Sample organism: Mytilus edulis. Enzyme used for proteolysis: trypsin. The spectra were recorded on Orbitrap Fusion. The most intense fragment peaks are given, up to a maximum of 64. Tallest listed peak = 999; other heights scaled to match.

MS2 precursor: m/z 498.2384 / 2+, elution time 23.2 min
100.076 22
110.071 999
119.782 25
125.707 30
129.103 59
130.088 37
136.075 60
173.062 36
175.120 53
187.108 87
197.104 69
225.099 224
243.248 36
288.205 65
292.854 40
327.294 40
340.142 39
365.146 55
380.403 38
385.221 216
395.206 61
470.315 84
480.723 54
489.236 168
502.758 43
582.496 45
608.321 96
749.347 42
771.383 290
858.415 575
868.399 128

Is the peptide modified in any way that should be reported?
No, there is none to report.

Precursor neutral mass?
Multiplying (m/z − 1.00728) by 2 gives a neutral mass of 994.462 Da.

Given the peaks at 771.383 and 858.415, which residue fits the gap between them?
The difference is 87.032, which corresponds to serine (S), residue mass 87.032.

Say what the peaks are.
| m/z | ion |
|---|---|
| 395.206 | y3+ +YRG |
| 608.321 | y5+ +NV |
| 771.383 | y6+ +Y |
| 858.415 | y7+ +S |
| 225.099 | b2+ +HS |
| 197.104 | a2+ |
| 489.236 | precursor-H2O++ |
| 365.146 | internal SYN |
| 110.071 | imm. H |
| 136.075 | imm. Y |

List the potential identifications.
HSYNVYRG
ID confidence: high
Close rivals: n/a

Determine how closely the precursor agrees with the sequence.
The mass error is +0.2 ppm, as the calculated m/z is 498.2383.